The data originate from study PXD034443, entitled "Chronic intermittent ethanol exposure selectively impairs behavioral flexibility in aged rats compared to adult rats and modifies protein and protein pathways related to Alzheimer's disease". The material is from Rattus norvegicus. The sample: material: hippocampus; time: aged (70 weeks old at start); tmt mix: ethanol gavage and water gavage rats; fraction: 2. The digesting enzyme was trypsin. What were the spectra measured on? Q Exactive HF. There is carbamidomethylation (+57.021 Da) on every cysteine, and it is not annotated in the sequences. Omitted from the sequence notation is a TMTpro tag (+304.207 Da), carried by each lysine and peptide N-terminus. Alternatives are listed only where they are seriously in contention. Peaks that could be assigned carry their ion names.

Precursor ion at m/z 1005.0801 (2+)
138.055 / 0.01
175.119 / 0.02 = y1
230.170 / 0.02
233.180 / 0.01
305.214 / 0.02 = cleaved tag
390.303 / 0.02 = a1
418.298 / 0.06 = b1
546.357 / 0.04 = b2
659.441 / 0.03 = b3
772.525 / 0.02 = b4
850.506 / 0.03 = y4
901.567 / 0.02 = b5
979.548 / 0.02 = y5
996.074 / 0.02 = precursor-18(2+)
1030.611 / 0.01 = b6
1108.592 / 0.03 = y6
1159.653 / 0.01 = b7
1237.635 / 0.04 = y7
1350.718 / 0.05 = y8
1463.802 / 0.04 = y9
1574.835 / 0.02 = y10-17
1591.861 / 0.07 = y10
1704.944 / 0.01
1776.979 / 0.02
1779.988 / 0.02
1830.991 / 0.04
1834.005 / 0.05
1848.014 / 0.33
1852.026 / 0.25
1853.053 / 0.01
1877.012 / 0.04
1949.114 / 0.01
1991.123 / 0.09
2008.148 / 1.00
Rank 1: LQLLEEENKER
Conf.: 99%
Alternative assignments: n/a
Bonds covered: 8 of 10; Order not fixed by the main ion series: N8-E10